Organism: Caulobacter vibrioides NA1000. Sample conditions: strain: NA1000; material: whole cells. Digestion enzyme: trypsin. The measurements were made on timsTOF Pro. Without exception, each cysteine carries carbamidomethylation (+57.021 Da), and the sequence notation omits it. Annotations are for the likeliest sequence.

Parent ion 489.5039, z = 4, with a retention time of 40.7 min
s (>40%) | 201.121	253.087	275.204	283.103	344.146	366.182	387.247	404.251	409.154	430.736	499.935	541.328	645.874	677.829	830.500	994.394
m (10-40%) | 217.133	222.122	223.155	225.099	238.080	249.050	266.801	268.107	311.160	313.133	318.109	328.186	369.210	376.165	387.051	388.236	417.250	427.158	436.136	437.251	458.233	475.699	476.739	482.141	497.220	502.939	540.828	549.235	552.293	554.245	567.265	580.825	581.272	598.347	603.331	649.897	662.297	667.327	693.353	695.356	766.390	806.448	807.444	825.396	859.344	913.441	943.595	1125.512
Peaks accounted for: 275.204: y2, 404.251: y3, 830.500: y7, 943.595: y8, 540.828: y9²⁺, 598.347: y10²⁺, 1125.512: b10, 645.874: y11-H2O²⁺, 994.394: b9-H2O, 554.245: b10-H2O²⁺, 328.186: IVD internal, 366.182: IDH internal, 497.220: MIDH internal, 541.328: y9²⁺+i
Proposed sequence: QSNEGMIDHIVDLVEKK
Est. probability: 0.90
Modifications: none; Chemical formula: C83H139N23O29S; Calculated monoisotopic mass: 1953.9830 Da; Precursor error: +1.8 ppm; Share of listed intensity explained: 29%; Cleavages seen: 6 of 16; Organism: Caulobacter vibrioides; Neutral mass: 1953.986 Da; Order not shown by the fragments: Q1-I7, V11-V14